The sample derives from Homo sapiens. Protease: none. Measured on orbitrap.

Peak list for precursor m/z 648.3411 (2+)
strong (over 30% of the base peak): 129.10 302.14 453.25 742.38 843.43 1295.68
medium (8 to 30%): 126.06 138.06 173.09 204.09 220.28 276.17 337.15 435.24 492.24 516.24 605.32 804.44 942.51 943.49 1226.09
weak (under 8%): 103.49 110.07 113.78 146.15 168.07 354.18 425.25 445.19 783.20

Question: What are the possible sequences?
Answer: [Gln->pyro-Glu]-QNKVTHLSETR (near certain, 99%)

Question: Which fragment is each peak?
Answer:
| m/z | ion |
|---|---|
| 843.43 | y7 |
| 1295.68 | parent |
| 742.38 | y6 |
| 453.25 | b4 |
| 276.17 | y2 |
| 492.24 | y4 |
| 605.32 | y5 |
| 435.24 | b4-H2O |
| 942.51 | y8 |
| 337.15 | b3-NH3 |
| 804.44 | b7 |
| 354.18 | b3 |
| 425.25 | a4 |
| 110.07 | imm(H) |

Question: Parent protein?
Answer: Phosphatidylinositide phosphatase SAC2 (INPP5F, Q9Y2H2), residues 968 to 978.

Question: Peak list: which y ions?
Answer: y2, y4, y5, y6, y7 and y8.